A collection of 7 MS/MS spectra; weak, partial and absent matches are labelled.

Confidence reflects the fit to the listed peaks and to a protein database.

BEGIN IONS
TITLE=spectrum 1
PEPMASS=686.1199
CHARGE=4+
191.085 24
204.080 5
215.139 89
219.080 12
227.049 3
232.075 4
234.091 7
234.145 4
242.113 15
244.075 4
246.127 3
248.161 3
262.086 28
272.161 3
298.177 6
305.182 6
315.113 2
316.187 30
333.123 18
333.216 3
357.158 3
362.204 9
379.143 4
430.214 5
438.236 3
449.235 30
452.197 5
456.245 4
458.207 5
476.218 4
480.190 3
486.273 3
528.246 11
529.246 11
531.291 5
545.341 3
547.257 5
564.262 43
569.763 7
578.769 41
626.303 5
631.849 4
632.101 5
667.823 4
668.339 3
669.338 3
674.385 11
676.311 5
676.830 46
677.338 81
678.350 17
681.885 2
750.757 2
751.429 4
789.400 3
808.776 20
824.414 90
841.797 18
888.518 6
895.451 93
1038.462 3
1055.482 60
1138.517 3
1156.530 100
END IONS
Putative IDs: unidentified

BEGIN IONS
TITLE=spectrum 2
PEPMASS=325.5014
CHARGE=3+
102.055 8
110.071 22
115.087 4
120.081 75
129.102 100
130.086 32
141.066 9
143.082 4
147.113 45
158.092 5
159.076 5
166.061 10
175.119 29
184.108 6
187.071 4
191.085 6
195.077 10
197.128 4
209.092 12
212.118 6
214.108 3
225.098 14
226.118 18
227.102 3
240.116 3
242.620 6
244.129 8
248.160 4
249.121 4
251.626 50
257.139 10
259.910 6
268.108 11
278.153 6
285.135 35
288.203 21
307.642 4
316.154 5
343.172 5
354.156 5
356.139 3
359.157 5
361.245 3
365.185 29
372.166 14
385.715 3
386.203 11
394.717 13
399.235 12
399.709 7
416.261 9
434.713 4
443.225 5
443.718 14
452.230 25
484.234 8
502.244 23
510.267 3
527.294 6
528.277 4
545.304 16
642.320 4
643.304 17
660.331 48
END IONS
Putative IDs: {"ADKDEQIR": "secure, 99%"}
Bond coverage: 7 of 7 | Protein match: DNA repair protein RAD50 (RAD50, Q92878) | Order not fixed by the main ion series: none
Explained peaks:
ion	m/z
y5	660.331
y1	175.119
y7++	452.230
y2	288.203
y5-NH3	643.304
y4	545.304
y7-NH3++	443.718
y6++	394.717
y3-NH3	399.235
y6-NH3++	386.203
y3	416.261
imm. E	102.055
y4-H2O	527.294
y1-NH3	158.092
int. DKD	359.157
a2	159.076
y7-H2O++	443.225
b2	187.071
y4-NH3	528.277
y5-H2O	642.320
y6-H2O++	385.715

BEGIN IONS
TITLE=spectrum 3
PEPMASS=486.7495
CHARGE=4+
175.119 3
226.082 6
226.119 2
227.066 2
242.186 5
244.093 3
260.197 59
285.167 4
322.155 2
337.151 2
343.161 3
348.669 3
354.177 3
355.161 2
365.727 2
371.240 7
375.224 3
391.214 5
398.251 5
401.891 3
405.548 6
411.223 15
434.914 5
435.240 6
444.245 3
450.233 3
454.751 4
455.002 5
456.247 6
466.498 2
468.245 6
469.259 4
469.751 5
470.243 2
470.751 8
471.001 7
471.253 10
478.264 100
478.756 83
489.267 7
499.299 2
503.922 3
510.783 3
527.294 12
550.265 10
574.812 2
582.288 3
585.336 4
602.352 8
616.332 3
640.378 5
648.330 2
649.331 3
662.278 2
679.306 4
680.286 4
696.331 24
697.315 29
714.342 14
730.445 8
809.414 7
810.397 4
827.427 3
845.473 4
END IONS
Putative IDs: no reliable match

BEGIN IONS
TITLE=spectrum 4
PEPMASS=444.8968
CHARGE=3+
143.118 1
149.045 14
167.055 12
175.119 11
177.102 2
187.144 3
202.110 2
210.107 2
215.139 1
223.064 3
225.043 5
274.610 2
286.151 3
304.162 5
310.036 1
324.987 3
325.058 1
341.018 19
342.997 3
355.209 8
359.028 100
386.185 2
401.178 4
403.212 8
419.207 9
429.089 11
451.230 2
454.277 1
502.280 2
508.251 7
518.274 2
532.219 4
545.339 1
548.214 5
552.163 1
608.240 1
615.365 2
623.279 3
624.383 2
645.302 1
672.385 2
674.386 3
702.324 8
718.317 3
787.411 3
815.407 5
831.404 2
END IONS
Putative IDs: {"RDEM[Oxidation]LGLVPMR": "probable, 90%"}
Bond coverage: 7 of 10 | Protein match: DNA repair protein RAD50 (RAD50, Q92878) | Order not fixed by the main ion series: R1-E3, P9-M10
Explained peaks:
ion	m/z
y1	175.119
y3	403.212
b4	548.214
b3	401.178
b6	718.317
y4	502.280
b7	831.404
b4++	274.610
y3++	202.110
y6	672.385
y3-NH3	386.185
y5	615.365

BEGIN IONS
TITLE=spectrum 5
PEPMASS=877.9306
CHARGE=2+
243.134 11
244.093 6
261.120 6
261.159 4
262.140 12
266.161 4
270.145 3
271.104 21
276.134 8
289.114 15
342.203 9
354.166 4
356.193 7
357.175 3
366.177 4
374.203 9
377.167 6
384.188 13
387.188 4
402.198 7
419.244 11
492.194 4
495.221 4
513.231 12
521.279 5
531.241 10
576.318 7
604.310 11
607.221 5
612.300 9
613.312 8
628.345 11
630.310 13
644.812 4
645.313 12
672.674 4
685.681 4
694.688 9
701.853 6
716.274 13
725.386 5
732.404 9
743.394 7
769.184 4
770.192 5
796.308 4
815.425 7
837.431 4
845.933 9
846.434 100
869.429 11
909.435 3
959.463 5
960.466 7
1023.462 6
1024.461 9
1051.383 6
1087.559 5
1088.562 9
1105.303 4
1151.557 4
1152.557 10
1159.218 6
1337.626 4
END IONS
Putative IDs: {"[Gln->pyro-Glu]-QLELHKDQM[Oxidation]VDIMR": "probable, 90%"}
Bond coverage: 5 of 13 | Protein match: Serine-protein kinase ATM (ATM, Q13315) | Order not fixed by the main ion series: Q1-E3, D7-D11, I12-R14
Explained peaks:
ion	m/z
y3	419.244
b5	604.310
b6	732.404
precursor-CH4SO++	845.933
a5	576.318
y8	1023.462
y8-CH4SO	959.463
y9-CH4SO	1087.559
y10++	644.812
y9	1151.557
b3	354.166

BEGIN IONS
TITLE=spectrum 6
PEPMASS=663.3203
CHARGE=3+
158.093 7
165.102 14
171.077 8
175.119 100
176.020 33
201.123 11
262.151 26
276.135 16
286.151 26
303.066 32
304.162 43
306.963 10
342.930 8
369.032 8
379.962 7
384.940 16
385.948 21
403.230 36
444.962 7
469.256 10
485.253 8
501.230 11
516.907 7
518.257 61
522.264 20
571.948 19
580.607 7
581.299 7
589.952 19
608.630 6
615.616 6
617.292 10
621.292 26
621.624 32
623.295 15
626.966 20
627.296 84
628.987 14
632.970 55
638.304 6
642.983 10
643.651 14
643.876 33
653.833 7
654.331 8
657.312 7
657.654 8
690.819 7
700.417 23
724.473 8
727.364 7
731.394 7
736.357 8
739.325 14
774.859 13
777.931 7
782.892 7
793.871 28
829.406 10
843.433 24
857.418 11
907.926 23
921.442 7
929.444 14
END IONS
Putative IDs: not identified

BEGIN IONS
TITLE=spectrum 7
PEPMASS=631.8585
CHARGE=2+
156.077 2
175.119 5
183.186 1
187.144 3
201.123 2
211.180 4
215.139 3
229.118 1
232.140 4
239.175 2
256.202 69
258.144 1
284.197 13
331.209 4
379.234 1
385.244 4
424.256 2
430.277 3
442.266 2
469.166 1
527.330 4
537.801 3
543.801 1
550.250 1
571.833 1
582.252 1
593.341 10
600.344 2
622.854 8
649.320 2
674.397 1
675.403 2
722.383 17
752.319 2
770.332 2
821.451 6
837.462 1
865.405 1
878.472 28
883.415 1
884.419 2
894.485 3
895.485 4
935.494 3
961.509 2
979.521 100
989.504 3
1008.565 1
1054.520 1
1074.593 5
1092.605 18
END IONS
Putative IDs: {"EKVLAEFSAIR": "uncertain, 40%", "VAPRAATHARGR": "outside chance, 5%"}
More than one sequence is compatible with the scan.
Explained peaks, assuming the first:
ion	m/z
y6	722.383
y5	593.341
precursor-H2O++	622.854
y1	175.119
b2	258.144

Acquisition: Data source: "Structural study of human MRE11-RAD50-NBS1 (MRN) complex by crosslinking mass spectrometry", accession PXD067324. The sample analysed here came from Homo sapiens. For digestion, trypsin was used. Acquisition was done on Orbitrap Exploris 480. Charge deconvolution was applied to those fragments whose charge was readable.